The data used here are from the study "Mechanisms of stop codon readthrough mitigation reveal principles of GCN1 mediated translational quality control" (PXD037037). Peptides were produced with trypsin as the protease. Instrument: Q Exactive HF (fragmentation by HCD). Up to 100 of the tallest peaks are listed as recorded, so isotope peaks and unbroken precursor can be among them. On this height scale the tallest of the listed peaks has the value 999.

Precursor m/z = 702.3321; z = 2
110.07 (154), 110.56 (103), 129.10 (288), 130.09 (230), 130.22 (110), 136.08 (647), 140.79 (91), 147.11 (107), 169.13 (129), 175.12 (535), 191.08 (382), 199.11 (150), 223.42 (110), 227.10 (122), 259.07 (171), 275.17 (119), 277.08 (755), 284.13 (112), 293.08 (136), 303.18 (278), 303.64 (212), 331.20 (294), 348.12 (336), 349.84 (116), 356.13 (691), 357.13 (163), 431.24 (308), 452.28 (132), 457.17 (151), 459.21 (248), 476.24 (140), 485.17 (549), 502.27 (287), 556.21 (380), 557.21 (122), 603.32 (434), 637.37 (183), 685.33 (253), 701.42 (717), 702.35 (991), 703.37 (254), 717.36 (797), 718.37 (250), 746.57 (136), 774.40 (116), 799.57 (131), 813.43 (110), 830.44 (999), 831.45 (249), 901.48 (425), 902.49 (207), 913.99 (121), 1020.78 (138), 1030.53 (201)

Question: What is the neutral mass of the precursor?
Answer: Applying (m/z − 1.00728) × 2 yields 1402.650 Da.

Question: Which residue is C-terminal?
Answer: It is arginine (R).

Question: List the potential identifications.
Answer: EPM(+15.99)EALNTAQGAR
Confidence: firm, 99%

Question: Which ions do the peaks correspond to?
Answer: y_8 at 830.44 | y_7 at 717.36 | int. M(+15.99)E at 277.08 | b_3-H2O at 356.13 | b_4-H2O at 485.17 | y_1 at 175.12 | y_6 at 603.32 | y_9 at 901.48 | b_5-H2O at 556.21 | int. M(+15.99)EA at 348.12 | y_4 at 431.24 | y_5 at 502.27 | y_3 at 303.18 | y_7 isotope at 718.37 | y_8 isotope at 831.45 | y_9 isotope at 902.49 | y_10 at 1030.53 | int. M(+15.99)E-H2O at 259.07 | b_3-H2O isotope at 357.13 | a_2 at 199.11 | b_5-H2O isotope at 557.21 | b_2 at 227.10 | y_8-NH3 at 813.43

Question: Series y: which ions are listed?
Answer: y1, y3, y4, y5, y6, y7, y8, y9 and y10.

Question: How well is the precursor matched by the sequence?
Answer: Calculation gives m/z 702.3328, hence an error of -1.0 ppm.

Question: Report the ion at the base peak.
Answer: mz=830.44; ion=y_8; description=the last 8 residues (LNTAQGAR), charge 1+

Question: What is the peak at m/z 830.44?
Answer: m/z 830.44 is labelled y_8, which refers to the last 8 residues (LNTAQGAR), charge 1+.